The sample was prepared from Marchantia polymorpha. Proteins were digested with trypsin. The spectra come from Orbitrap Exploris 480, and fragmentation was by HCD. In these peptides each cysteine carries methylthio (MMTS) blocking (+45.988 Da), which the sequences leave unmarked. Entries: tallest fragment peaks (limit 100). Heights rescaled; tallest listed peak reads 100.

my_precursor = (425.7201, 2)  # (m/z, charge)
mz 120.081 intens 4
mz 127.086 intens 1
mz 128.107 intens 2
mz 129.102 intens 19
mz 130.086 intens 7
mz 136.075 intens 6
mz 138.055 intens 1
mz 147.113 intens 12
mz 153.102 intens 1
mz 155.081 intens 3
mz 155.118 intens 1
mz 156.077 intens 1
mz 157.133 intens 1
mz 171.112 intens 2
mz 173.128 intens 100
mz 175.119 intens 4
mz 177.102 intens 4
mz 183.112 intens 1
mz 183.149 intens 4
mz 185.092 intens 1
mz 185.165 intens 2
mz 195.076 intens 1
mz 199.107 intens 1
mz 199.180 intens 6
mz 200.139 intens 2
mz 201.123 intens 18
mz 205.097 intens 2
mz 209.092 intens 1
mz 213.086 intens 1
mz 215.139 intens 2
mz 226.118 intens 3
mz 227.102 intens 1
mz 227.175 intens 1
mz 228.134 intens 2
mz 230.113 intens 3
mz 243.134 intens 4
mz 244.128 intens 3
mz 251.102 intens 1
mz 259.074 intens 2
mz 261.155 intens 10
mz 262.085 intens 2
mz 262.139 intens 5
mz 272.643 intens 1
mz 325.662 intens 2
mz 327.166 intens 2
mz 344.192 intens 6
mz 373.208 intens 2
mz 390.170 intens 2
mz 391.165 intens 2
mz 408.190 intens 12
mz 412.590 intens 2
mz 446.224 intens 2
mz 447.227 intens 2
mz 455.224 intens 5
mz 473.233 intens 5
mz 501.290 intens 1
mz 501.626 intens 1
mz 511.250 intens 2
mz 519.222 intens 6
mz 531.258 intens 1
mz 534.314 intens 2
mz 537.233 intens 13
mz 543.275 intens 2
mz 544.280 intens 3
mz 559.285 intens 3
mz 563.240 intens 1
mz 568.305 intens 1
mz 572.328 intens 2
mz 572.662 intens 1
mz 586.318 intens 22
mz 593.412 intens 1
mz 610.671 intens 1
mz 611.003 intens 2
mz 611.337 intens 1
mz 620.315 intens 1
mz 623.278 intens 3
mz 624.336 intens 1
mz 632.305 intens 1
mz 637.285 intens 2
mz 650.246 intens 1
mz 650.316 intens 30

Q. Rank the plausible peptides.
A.
#1 SLLEM[+15.9949]NK	0.98

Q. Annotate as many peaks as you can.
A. 129.10: y1-H2O, 130.09: y1-NH3, 147.11: y1, 173.13: a2, 183.11: b2-H2O, 199.18: int. LL-CO, 201.12: b2, 215.14: int. LE-CO, 227.18: int. LL, 243.13: int. LE, 244.13: y2-NH3, 261.16: y2, 262.09: int. M[+15.9949]N, 325.66: y5++, 344.19: y3-CH4SO, 390.17: int. LEM[+15.9949], 391.17: y3-NH3, 408.19: y3, 473.23: y4-CH4SO, 519.22: y4-H2O, 537.23: y4, 586.32: y5-CH4SO, 632.31: y5-H2O, 650.32: y5

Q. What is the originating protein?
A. Uncharacterized protein (AXG93_1865s1270, A0A176WGR3), residues 825 to 831.

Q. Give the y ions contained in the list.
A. y1, y2, y3, y4 and y5.